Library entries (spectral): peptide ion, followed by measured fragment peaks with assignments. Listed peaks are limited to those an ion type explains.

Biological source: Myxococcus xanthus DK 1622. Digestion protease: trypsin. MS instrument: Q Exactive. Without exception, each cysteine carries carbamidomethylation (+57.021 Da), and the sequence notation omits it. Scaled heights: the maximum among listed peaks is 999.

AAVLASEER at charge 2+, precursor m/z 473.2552
72.08 999 immonium V
84.05 114 immonium E-H2O
86.10 584 immonium L/I
102.06 23 immonium E
115.09 148 a2
143.08 237 b2
158.09 44 y1-NH3
175.12 332 y1
242.15 284 b3
287.13 36 y2-NH3
304.16 185 y2
520.23 154 y4
591.27 400 y5
704.35 417 y6
803.42 93 y7
Match confidence: firm

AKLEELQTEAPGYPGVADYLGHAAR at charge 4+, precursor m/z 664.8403
200.14 149 b2
215.14 267 internal LE-CO
225.12 77 internal LE-H2O
226.12 104 internal APG
231.10 96 internal TE
242.15 91 internal LQ
243.13 119 internal LE
246.16 77 y2
254.15 194 internal PGV
317.19 117 y3
318.15 346 internal PGY
325.19 134 internal PGVA
372.18 84 internal LEE
394.21 73 y7^2+
409.55 77 y12^3+
440.21 163 internal PGVAD
454.25 106 y4
487.25 90 y9^2+
511.28 392 y5
515.26 174 y15^3+
565.30 157 y11^2+
571.30 152 b5
613.82 999 y12^2+
624.36 178 y6
684.39 145 b6
695.35 137 y13^2+
772.39 420 y15^2+
787.42 274 y7
812.46 138 b7
895.49 114 b8-H2O
902.45 268 y8
913.50 80 b8
973.49 414 y9
1042.54 111 b9
1072.56 72 y10
1073.56 90 b20^2+
1095.57 75 b10-H2O
1113.59 114 b10
1129.58 178 y11
1226.63 582 y12
Match confidence: firm

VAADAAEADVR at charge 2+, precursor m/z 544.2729
84.05 24 immonium E-H2O
102.06 19 immonium E
112.09 39 immonium R-NH3
115.09 80 internal AA-CO
143.08 140 internal AA
143.12 808 a2
158.09 24 y1-NH3
159.08 83 internal AD-CO
171.11 999 b2
175.12 264 y1
187.07 135 internal AD
242.15 123 b3
257.16 44 y2-NH3
258.11 289 internal AAD
272.12 24 internal AAE
274.19 931 y2
286.14 45 internal ADV
329.15 108 internal AADA
339.17 16 b4-H2O
357.18 107 b4
372.19 16 y3-NH3
387.15 16 internal DAAE
389.22 41 y3
428.22 19 b5
460.25 173 y4
589.29 227 y5
660.33 343 y6
731.37 385 y7
828.39 16 y8-H2O
846.39 338 y8
917.43 522 y9
988.47 170 y10
Match confidence: firm

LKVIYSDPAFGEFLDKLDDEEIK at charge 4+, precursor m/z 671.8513
185.16 390 internal VI-CO
187.07 171 internal GE
205.10 185 internal FG
213.09 150 internal DP
213.16 263 internal VI
215.14 235 internal EI-CO
242.19 491 b2
243.13 177 internal EI
244.13 147 internal DK
259.09 105 internal EE
260.20 457 y2
334.14 446 internal FGE
341.25 238 b3
366.13 104 internal YSD
410.23 91 b7^2+
454.34 99 b4
518.28 209 y4
622.64 268 y16^3+
633.31 184 y5
682.85 391 y11^2+
748.33 287 y6
775.88 803 y13^2+
819.46 939 b7
849.41 999 y14^2+
861.42 387 y7
884.94 415 y15^2+
912.49 167 b16^2+
933.46 361 y16^2+
987.56 369 b9
989.51 403 y8
1104.55 368 y9
1217.63 190 y10
Match confidence: firm

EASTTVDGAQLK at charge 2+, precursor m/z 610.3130
86.10 564 immonium L/I
101.07 213 immonium Q
102.06 225 a1
129.07 132 internal GA
129.10 327 y1-H2O
130.09 181 y1-NH3
147.11 459 y1
161.09 133 internal ST-CO
171.08 237 internal ST-H2O
173.09 827 a2
183.08 350 b2-H2O
189.09 139 internal ST
201.09 509 b2
244.09 98 internal DGA
257.12 100 internal GAQ
260.20 163 y2
270.11 265 b3-H2O
272.12 137 internal VDG
370.25 98 y3-H2O
371.16 106 b4-H2O
371.23 98 y3-NH3
372.15 169 internal DGAQ
388.25 125 y3
516.31 533 y5
631.34 999 y6
730.41 751 y7
831.46 696 y8
1019.54 379 y10
Match confidence: firm

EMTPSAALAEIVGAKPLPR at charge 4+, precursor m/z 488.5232
157.10 108 internal VG
157.13 267 internal AL-CO
167.08 359 internal PS-H2O
173.09 162 internal AE-CO
175.12 170 y1
185.09 192 internal PS
185.13 202 internal AL
185.16 172 internal IV-CO
200.14 131 internal AK
201.09 435 internal AE
213.16 82 internal IV
215.14 198 internal EI-CO
228.13 69 internal VGA
233.10 142 a2
238.12 194 internal PSA-H2O
243.08 64 b2-H2O
243.13 93 internal EI
255.15 121 y2-NH3
256.13 139 internal PSA
261.09 40 b2
272.17 165 y2
305.70 43 y5^2+
314.17 430 internal LAE
327.17 192 internal PSAA
344.12 122 b3-H2O
362.14 35 b3
369.73 243 y7^2+
419.27 367 y8^2+
440.25 35 internal PSAAL
475.81 354 y9^2+
482.31 818 y4
528.21 101 b5-H2O
531.33 132 y10-H2O^2+
540.33 346 y10^2+
575.85 738 y11^2+
599.25 130 b6-H2O
610.41 176 y5
617.26 119 b6
632.39 213 y12^2+
667.91 89 y13^2+
670.29 173 b7-H2O
681.43 129 y6
688.30 161 b7
703.44 74 y14^2+
738.46 999 y7
746.94 63 y15^2+
837.53 553 y8
950.61 123 y9
1079.65 37 y10
Match confidence: firm